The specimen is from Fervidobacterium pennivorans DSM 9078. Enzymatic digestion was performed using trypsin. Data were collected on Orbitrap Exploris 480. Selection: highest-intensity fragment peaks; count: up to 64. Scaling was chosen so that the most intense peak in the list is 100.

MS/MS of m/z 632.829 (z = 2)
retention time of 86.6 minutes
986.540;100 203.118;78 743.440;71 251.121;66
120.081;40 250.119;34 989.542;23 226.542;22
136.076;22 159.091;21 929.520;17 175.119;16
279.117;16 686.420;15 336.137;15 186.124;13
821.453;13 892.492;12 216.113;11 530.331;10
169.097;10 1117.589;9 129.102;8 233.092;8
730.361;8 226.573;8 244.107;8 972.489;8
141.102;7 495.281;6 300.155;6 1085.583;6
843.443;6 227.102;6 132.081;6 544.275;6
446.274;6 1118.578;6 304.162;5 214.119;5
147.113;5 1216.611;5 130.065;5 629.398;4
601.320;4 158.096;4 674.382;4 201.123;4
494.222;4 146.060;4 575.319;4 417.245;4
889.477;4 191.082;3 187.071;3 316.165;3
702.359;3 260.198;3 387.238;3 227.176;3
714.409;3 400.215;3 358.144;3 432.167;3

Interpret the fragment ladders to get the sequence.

A neutral mass of 1263.643 Da follows from the precursor at m/z 632.829 with charge 2+.

Starting from water plus a proton (19.018), the y series reads from the C-terminus:
y1 175.119: +156.101 = R
y2 304.162: +129.043 = E
y3 417.245: +113.083 = L/I
y4 530.331: +113.086 = L/I
y5 629.398: +99.067 = V
y6 686.420: +57.022 = G
y7 743.440: +57.020 = G
y8 929.520: +186.080 = W
y9 986.540: +57.020 = G
y10 1117.589: +131.049 = M
The last y ion falls 147.06 short of MH+, which corresponds to F

b series | from N-terminus | start H+ (1.007):
b2 279.117: +278.110 = possibly D + Y, or F + M (order not shown)
b3 336.137: +57.020 = G

This spectrum was matched to FMGWGGVLIER, which has a computed mass of 1263.643 Da. Note that the steps do not separate L from I.

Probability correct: 0.99
Explained peaks: 986.540 -> y9, 743.440 -> y7, 251.121 -> a2, 120.081 -> imm F, 159.091 -> imm W, 929.520 -> y8, 175.119 -> y1, 279.117 -> b2, 686.420 -> y6, 336.137 -> b3, 216.113 -> int. GW-CO, 530.331 -> y4, 1117.589 -> y10, 244.107 -> int. GW, 304.162 -> y2, 214.119 -> int. GGV, 629.398 -> y5, 417.245 -> y3, 227.176 -> int. LI, 400.215 -> y3-NH3, 432.167 -> int. MGWG